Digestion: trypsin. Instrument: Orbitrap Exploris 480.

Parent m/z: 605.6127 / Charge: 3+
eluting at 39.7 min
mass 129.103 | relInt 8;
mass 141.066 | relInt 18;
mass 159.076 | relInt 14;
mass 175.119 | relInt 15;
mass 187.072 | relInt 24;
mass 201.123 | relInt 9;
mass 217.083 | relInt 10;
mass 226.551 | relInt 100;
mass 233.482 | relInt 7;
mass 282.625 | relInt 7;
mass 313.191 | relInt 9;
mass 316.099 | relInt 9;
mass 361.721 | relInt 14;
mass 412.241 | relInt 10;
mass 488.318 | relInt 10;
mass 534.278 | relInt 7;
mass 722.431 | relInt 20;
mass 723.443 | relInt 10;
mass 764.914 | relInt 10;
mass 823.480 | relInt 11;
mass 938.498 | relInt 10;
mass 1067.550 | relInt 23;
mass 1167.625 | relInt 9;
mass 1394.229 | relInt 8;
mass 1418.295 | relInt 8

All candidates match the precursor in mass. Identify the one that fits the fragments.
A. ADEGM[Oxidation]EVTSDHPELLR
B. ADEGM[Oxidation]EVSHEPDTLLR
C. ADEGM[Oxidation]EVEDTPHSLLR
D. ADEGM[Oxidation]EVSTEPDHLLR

C
Tally of matched b and y ions: 4 for A, 4 for B, 11 for C and 4 for D.

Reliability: 0.99
Assigned peaks: 175.119: y1, 488.318: y4, 313.191: y5²⁺, 722.431: y6, 361.721: y6²⁺, 823.480: y7, 412.241: y7²⁺, 938.498: y8, 1067.550: y9, 534.278: y9²⁺, 187.072: b2, 159.076: a2, 201.123: int(SL), 217.083: int(DT)